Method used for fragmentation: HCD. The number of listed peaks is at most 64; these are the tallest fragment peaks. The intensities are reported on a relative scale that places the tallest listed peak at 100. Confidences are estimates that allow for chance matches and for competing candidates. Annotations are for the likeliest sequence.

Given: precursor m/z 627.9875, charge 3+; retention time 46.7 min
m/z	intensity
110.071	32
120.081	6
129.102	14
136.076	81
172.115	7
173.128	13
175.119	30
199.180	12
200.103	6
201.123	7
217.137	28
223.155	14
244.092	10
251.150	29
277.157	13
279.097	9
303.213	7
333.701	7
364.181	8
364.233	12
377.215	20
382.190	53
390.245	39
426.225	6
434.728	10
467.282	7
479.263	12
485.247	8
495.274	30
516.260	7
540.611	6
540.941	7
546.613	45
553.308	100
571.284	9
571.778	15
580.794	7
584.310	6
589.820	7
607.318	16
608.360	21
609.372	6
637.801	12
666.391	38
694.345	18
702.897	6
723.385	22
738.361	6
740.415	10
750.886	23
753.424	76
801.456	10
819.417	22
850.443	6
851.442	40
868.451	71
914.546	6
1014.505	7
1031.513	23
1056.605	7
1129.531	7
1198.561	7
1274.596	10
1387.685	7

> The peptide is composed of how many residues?
15 residues in total.

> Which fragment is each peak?
175.119 [y1+], 303.213 [y2+], 390.245 [y3+], 553.308 [y4+], 277.157 [y4++], 666.391 [y5+], 333.701 [y5++], 753.424 [y6+], 377.215 [y6++], 868.451 [y7+], 434.728 [y7++], 1031.513 [y8+], 516.260 [y8++], 1274.596 [y10+], 637.801 [y10++], 1387.685 [y11+], 694.345 [y11++], 750.886 [y12++], 819.417 [y13++], 546.613 [y13+++], 584.310 [y14+++], 382.190 [b3+], 495.274 [b4+], 608.360 [b5+], 723.385 [b6+], 851.442 [b7+], 426.225 [b7++], 1014.505 [b8+], 1129.531 [b9+], 850.443 [y7-H2O+], 571.284 [y9-H2O++], 571.778 [y9-NH3++], 364.181 [b3-H2O+], 1198.561 [b10-H2O+], 217.137 [a2+], 467.282 [a4+], 173.128 [SL-CO internal], 201.123 [SL internal], 223.155 [LH-CO internal], 244.092 [DQ internal], 251.150 [LH internal], 279.097 [YD internal], 364.233 [LHL internal], 479.263 [HLID internal], 110.071 [imm(H)], 136.076 [imm(Y)]

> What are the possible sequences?
MLHLIDQYDSLYSKR
Certainty: 99%